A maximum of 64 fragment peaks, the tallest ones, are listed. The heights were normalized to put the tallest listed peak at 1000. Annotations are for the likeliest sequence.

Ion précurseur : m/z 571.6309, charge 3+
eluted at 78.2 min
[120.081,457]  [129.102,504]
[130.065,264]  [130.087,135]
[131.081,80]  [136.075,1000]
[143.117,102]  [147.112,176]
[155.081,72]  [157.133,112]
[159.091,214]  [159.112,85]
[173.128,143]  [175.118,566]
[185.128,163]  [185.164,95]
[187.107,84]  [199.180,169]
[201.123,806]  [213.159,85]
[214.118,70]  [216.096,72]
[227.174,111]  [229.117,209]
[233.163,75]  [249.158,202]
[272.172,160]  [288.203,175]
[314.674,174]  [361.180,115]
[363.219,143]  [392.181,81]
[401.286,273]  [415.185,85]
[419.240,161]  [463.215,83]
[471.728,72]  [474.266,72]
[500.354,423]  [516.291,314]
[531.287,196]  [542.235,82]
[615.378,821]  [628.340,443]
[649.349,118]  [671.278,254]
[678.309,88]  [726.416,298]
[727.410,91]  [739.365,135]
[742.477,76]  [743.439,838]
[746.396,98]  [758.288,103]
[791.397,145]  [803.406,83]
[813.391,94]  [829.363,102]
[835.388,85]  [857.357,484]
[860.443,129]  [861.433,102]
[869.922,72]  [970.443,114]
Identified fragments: 175.118 -> y1+ | 288.203 -> y2+ | 401.286 -> y3+ | 500.354 -> y4+ | 615.378 -> y5+ | 743.439 -> y6+ | 187.107 -> b2+ | 542.235 -> b5+ | 671.278 -> b6+ | 857.357 -> b7+ | 970.443 -> b8+ | 726.416 -> y6-NH3+ | 363.219 -> y6-H2O++ | 159.112 -> a2+ | 829.363 -> a7+ | 159.091 -> imm. W
What it could be:
* VSSHMEWIQDVILR (very high, 99%)
PTMs: none; Monoisotopic mass: 1711.8716 Da; Error: -0.4 ppm; Bonds covered: 10 of 13; Source protein: Uncharacterized protein (A0A7M7H737); Location: 681-694; Protein's organism: Nasonia vitripennis; Observed mass: 1711.871 Da

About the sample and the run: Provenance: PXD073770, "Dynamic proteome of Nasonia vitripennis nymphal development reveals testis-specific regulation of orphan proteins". Sample origin: Nasonia vitripennis. Enzyme used for proteolysis: trypsin. Acquisition instrument: Q Exactive HF.